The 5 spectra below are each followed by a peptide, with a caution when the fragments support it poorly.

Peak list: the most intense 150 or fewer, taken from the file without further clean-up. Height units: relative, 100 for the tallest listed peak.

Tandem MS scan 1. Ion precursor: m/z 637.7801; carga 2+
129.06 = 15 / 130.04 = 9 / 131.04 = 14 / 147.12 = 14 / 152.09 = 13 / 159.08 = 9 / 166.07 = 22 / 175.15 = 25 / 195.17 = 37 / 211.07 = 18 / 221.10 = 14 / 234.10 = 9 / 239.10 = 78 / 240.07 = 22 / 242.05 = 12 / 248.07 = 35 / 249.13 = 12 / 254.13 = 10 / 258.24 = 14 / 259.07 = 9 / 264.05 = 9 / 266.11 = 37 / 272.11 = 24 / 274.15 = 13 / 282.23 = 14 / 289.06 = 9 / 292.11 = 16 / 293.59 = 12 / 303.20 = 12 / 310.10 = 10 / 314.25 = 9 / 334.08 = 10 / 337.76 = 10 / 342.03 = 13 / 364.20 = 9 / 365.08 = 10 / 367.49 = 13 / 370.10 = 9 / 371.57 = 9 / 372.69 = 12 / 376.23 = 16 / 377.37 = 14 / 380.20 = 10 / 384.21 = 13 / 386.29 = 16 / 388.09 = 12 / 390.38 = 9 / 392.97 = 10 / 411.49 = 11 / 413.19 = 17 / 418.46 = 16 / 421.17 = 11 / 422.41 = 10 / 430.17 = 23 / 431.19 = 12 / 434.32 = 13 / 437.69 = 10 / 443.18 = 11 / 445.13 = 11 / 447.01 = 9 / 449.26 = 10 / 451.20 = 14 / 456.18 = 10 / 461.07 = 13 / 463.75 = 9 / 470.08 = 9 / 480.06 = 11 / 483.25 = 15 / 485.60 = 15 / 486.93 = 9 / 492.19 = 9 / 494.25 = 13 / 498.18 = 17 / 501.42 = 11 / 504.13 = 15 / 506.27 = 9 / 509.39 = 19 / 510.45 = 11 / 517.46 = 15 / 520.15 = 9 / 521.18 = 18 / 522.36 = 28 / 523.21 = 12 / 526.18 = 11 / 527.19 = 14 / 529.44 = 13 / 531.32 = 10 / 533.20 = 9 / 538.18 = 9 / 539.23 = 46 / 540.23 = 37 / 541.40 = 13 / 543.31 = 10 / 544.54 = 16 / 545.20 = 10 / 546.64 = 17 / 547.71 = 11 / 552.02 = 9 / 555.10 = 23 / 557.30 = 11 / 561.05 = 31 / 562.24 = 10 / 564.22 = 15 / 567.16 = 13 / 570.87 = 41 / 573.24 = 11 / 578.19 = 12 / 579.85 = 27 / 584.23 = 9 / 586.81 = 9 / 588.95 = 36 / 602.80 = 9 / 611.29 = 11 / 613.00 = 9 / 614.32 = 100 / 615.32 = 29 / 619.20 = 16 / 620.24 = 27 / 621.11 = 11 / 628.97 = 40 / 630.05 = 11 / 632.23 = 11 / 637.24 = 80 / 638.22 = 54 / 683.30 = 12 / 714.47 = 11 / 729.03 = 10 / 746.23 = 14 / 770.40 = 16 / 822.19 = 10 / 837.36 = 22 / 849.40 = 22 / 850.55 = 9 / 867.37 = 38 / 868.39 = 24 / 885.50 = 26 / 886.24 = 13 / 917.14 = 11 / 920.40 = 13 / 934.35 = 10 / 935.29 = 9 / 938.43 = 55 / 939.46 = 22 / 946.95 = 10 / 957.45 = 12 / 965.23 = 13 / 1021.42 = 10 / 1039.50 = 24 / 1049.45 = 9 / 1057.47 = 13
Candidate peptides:
- HTAPSS(ph)PSPGTR (very likely, 95%)
Assignments: 175.15 is y1+; 211.07 is a2+; 221.10 is b2-H2O+; 239.10 is b2+; 282.23 is a3+ or b6-H3PO4++; 292.11 is b3-H2O+; 310.10 is b3+; 430.17 is y4+; 494.25 is b5+; 588.95 is prec-H3PO4++; 614.32 is y6+; 615.32 is y6+ isotope; 628.97 is prec-H2O++; 683.30 is y7-H3PO4+; 770.40 is y8-H3PO4+; 867.37 is y9-H3PO4+; 938.43 is y10-H3PO4+; 939.46 is y10-H3PO4+ isotope; 1039.50 is y11-H3PO4+

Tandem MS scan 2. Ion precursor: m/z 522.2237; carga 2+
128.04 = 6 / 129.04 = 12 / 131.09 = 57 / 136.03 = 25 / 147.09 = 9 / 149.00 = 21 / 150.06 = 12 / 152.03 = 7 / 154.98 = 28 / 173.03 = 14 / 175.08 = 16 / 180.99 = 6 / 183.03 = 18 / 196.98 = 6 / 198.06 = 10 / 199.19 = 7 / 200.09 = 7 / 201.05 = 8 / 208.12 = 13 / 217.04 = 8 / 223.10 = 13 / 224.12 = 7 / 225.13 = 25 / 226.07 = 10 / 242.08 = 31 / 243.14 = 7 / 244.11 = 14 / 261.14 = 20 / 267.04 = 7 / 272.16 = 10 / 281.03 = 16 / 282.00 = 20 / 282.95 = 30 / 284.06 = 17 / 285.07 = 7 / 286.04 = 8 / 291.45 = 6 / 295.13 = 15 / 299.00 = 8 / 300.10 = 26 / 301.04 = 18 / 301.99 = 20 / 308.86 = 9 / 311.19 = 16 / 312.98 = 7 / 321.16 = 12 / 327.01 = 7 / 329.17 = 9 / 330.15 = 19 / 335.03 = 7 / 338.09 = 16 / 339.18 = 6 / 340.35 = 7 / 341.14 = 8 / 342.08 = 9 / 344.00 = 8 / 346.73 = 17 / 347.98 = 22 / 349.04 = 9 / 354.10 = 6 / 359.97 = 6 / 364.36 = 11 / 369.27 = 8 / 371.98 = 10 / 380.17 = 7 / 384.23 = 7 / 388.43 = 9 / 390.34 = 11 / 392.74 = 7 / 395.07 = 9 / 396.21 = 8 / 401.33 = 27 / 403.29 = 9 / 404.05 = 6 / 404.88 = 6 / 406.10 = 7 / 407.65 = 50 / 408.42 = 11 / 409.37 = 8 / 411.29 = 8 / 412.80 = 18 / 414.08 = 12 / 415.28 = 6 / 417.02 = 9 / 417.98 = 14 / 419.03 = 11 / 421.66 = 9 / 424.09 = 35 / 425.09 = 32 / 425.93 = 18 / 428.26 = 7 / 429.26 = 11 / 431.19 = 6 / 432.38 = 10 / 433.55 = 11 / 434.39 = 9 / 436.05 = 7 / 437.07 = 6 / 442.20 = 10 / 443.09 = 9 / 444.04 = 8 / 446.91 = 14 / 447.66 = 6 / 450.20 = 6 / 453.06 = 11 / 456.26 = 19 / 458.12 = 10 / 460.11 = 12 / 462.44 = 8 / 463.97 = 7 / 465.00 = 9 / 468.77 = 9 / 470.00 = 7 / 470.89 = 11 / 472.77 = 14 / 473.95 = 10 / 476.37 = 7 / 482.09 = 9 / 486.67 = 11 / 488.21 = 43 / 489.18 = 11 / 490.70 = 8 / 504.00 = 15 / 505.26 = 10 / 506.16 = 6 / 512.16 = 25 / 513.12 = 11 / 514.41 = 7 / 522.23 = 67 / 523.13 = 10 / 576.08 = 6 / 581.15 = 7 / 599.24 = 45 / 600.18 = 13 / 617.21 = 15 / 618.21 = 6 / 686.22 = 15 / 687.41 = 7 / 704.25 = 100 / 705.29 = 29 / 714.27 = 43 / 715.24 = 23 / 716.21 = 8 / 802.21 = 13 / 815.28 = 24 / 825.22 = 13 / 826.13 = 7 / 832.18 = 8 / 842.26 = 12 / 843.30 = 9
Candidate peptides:
- LQSES(ph)ASGGK (likely, 65%)
- LQSESAS(ph)GGK (long shot, 30%)
The fragments leave the site open.
Assignments (top candidate): 147.09 is y1+; 225.13 is b2-NH3+; 242.08 is b2+; 261.14 is y3+; 311.19 is b3-H2O+; 329.17 is b3+; 458.12 is b4+; 488.21 is y6-H3PO4+; 489.18 is y6-H3PO4+ isotope; 617.21 is y7-H3PO4+; 618.21 is y7-H3PO4+ isotope; 704.25 is y8-H3PO4+; 705.29 is y8-H3PO4+ isotope; 802.21 is y8+

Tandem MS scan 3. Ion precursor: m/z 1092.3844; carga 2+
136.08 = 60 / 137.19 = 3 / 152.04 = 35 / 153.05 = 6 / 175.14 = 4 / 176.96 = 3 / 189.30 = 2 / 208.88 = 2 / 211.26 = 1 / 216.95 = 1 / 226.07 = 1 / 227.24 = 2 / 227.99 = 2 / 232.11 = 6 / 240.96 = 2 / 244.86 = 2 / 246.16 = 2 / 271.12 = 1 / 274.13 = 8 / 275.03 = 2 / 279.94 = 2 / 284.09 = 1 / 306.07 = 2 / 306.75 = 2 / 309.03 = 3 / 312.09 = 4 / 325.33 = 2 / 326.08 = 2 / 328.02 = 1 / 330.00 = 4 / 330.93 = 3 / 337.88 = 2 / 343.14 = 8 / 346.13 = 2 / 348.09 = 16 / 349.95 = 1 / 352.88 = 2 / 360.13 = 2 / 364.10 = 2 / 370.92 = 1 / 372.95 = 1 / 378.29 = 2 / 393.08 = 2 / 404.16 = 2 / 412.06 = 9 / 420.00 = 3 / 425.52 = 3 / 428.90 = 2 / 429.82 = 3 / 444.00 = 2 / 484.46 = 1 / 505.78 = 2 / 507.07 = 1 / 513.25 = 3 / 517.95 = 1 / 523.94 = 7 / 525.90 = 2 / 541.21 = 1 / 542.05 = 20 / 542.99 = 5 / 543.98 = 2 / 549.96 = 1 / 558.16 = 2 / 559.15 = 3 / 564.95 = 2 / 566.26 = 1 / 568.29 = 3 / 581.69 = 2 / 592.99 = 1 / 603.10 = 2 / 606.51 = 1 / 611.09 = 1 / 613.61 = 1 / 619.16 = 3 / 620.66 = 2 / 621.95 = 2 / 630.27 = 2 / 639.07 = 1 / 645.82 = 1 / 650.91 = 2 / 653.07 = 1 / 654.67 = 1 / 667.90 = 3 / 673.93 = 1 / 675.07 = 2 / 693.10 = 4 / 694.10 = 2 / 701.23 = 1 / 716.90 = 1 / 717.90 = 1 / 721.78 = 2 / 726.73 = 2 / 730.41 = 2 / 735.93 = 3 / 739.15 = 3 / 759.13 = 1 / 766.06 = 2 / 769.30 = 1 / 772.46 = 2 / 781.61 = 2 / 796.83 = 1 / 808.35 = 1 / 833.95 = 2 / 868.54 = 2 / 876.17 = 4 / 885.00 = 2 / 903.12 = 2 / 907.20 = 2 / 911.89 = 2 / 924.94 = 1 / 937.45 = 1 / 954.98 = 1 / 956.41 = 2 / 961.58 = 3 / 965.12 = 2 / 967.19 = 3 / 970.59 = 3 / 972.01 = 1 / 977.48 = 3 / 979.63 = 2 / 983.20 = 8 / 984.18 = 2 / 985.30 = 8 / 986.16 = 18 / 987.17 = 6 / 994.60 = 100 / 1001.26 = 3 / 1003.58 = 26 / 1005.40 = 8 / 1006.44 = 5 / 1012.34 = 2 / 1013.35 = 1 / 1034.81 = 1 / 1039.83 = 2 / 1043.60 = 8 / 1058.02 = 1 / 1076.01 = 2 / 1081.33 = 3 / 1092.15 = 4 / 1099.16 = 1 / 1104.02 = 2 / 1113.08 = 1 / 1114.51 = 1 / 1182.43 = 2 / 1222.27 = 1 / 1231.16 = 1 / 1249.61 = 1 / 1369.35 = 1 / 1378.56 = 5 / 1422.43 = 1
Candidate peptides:
- RADSES(ph)EEDEQES(ph)EEVR (likely, 80%)
- RADS(ph)ESEEDEQES(ph)EEVR (long shot, 15%)
The fragments leave the site open.
Assignments (top candidate): 175.14 is y1+; 274.13 is y2+; 326.08 is b3-NH3+; 343.14 is b3+; 412.06 is b4-H2O+; 542.05 is b5-NH3+; 542.99 is b5-NH3+ isotope; 559.15 is b5+; 730.41 is y6-H3PO4+; 967.19 is b8-NH3+; 1001.26 is b9-H3PO4+; 1005.40 is b16++ or y16-H2O++; 1081.33 is b9-H2O+

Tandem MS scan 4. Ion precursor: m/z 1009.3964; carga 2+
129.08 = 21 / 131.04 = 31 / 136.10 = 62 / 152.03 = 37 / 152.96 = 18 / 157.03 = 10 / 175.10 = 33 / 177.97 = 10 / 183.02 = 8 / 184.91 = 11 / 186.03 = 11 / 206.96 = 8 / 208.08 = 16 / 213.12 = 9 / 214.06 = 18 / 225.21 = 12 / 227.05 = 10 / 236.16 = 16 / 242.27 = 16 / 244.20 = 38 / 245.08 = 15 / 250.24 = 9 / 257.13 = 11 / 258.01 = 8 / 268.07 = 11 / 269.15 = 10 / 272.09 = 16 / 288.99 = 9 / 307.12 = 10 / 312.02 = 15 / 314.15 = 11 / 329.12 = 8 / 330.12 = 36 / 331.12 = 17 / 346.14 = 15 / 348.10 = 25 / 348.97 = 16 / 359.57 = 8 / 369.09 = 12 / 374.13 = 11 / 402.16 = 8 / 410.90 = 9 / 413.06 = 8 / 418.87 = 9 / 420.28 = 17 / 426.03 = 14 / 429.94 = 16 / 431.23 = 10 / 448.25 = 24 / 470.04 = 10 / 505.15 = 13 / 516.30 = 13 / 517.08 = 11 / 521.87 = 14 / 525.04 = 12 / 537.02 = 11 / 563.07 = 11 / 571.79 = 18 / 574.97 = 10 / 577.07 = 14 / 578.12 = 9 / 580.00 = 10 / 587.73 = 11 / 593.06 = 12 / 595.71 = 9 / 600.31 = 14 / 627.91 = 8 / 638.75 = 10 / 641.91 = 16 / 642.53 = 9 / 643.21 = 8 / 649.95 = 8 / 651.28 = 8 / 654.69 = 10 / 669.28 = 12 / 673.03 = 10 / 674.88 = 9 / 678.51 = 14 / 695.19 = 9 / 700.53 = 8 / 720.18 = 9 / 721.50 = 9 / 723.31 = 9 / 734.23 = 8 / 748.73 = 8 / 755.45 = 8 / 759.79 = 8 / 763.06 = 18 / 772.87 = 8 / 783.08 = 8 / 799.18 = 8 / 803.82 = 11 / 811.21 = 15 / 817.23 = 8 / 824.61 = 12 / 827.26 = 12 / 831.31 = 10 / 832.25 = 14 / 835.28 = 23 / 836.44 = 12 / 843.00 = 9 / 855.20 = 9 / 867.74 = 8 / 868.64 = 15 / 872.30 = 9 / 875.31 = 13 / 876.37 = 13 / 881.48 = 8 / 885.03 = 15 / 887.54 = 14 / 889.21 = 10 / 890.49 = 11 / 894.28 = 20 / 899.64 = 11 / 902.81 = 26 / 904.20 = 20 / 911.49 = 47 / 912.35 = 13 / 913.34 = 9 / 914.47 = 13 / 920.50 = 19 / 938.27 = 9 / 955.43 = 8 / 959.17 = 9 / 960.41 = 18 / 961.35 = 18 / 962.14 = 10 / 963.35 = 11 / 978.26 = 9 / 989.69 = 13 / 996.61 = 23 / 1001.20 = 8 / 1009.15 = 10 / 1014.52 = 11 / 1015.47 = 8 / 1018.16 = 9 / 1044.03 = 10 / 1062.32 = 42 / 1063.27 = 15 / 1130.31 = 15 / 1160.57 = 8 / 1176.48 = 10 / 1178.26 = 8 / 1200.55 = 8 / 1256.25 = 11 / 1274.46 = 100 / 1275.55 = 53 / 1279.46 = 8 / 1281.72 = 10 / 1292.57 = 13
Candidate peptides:
- LQDSSDPDTGS(ph)EEEVSSR (toss-up, 60%)
- LQDSS(ph)DPDTGSEEEVSSR (long shot, 25%)
- LQDS(ph)SDPDTGSEEEVSSR (long shot, 10%)
The fragments leave the site open.
Assignments (top candidate): 175.10 is y1+; 214.06 is a2+; 225.21 is b2-NH3+; 242.27 is b2+; 244.20 is y2-H2O+; 329.12 is a3+; 448.25 is y4+; 817.23 is y7-H2O+; 835.28 is y7+; 836.44 is y7+ isotope; 961.35 is y9-H3PO4+; 1062.32 is y10-H3PO4+; 1063.27 is y10-H3PO4+ isotope; 1160.57 is y10+; 1274.46 is y12-H3PO4+

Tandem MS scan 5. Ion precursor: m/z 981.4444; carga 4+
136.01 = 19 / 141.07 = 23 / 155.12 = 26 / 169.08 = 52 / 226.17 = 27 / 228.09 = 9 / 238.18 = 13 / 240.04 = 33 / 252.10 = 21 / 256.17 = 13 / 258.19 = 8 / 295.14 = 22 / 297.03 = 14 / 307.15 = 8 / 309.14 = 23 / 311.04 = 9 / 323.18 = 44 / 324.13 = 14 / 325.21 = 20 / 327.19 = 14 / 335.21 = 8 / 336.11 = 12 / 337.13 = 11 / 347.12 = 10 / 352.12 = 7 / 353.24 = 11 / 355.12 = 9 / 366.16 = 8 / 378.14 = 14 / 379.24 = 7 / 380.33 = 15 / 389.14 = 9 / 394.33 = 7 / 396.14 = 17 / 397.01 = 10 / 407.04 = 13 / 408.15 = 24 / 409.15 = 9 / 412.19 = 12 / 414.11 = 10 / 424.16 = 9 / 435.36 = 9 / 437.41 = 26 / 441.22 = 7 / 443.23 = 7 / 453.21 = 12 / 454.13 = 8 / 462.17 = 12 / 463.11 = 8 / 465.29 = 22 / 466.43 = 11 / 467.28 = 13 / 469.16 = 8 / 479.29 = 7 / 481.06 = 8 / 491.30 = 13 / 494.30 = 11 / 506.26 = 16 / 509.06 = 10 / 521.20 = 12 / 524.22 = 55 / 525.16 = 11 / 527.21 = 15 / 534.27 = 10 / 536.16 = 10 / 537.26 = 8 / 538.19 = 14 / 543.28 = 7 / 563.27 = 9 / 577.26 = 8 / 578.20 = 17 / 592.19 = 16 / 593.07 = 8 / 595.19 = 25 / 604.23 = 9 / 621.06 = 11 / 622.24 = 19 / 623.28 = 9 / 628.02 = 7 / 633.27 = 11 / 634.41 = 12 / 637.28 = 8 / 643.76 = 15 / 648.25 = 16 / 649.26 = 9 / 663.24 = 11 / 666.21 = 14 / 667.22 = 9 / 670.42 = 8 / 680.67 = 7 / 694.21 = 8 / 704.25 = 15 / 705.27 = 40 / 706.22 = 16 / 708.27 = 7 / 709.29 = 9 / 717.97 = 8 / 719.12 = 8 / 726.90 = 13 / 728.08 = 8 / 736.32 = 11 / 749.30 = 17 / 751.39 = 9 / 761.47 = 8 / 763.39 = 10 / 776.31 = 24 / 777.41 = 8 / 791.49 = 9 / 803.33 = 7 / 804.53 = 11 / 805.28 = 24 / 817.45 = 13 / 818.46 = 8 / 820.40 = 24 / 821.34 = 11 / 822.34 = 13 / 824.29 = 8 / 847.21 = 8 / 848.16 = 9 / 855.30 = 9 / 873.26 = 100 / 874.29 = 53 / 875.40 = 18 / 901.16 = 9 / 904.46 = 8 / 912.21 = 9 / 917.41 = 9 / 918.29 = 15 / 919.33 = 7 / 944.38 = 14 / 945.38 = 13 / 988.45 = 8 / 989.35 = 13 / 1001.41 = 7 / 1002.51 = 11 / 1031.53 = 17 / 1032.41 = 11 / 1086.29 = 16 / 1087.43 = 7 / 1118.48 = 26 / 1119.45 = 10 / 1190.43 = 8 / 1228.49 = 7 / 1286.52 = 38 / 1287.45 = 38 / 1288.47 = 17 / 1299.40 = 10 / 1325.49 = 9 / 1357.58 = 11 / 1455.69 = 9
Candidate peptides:
- S(ph)PAASGAPQAPAPAALLAGS(ph)PGGDAAPGPAPASSAPAGGEDAEK (very likely, 90%)
- SPAAS(ph)GAPQAPAPAALLAGS(ph)PGGDAAPGPAPASSAPAGGEDAEK (long shot, 5%)
The fragments leave the site open.
Assignments (top candidate): 258.19 is y2-H2O+; 309.14 is b4-H3PO4+; 336.11 is b3+; 347.12 is y3+; 396.14 is b5-H3PO4+; 407.04 is b4+; 453.21 is b6-H3PO4+; 462.17 is y4+; 524.22 is b7-H3PO4+; 525.16 is b7-H3PO4+ isotope; 604.23 is b7-H2O+; 622.24 is b7+; 623.28 is b7+ isotope; 648.25 is y6+; 649.26 is y6+ isotope; 705.27 is y7+; 706.22 is y7+ isotope; 749.30 is b9-H3PO4+; 776.31 is y8+; 777.41 is y8+ isotope; 820.40 is b10-H3PO4+; 821.34 is b10-H3PO4+ isotope; 847.21 is b9+; 873.26 is y9+; 874.29 is y9+ isotope; 917.41 is b11-H3PO4+; 918.29 is b10+; 919.33 is b10+ isotope; 944.38 is y10+; 988.45 is b12-H3PO4+; 1001.41 is b22++; 1031.53 is y11+; 1032.41 is y11+ isotope; 1118.48 is y12+; 1119.45 is y12+ isotope; 1286.52 is y14+; 1287.45 is y14+ isotope; 1325.49 is b15+; 1357.58 is y15+

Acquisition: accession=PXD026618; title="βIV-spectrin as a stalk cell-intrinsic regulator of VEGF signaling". Material from Mus musculus was analysed. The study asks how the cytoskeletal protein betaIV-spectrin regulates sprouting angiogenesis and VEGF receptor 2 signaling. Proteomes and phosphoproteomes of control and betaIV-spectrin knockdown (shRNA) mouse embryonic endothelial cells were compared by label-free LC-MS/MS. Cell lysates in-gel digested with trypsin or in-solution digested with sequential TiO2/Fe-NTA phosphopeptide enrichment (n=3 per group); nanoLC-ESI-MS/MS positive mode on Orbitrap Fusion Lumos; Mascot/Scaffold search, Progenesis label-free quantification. What were the spectra measured on? Orbitrap Fusion Lumos. Low-resolution MS/MS; allow 0.5 m/z on fragment masses.